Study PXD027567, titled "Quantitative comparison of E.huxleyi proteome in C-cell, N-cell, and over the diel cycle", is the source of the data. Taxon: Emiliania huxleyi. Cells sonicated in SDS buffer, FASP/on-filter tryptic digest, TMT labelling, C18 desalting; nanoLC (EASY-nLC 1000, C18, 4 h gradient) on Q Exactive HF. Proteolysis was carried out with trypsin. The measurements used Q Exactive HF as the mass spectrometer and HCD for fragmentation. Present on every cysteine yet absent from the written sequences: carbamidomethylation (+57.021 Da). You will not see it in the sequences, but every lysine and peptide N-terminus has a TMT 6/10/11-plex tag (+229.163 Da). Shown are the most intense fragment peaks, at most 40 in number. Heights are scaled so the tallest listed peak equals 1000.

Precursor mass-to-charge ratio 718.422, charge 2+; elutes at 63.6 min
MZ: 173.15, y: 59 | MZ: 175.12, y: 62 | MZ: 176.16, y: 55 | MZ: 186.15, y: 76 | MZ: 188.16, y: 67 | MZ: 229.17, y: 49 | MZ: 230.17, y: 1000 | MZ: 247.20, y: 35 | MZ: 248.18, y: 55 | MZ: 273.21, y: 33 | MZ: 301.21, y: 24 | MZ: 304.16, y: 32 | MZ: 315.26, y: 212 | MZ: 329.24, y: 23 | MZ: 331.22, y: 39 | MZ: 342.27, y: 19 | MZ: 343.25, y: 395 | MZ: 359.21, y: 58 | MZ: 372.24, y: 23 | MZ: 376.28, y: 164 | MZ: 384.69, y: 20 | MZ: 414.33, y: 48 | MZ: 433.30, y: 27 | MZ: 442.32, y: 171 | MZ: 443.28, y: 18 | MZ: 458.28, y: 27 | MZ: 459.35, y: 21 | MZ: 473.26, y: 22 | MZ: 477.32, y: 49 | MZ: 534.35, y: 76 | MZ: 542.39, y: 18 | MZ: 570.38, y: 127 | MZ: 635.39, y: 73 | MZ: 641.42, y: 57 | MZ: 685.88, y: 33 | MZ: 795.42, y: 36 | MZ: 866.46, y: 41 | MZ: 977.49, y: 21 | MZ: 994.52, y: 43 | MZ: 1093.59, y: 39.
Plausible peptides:
1) LVQACTGTK: 0.99
Elemental formula: C56[13C]8H112N14[15N]2O18S
Theoretical neutral mass: 1434.8270 Da
Explained intensity: 75%
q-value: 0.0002
Annotation: 230.17 [intact tag]; 315.26 [a1]; 343.25 [b1]; 376.28 [y1]; 414.33 [a2]; 442.32 [b2]; 477.32 [y2]; 534.35 [y3]; 542.39 [a3]; 570.38 [b3]; 635.39 [y4]; 641.42 [b4]; 795.42 [y5]; 866.46 [y6]; 977.49 [y7-NH3]; 994.52 [y7]; 1093.59 [y8]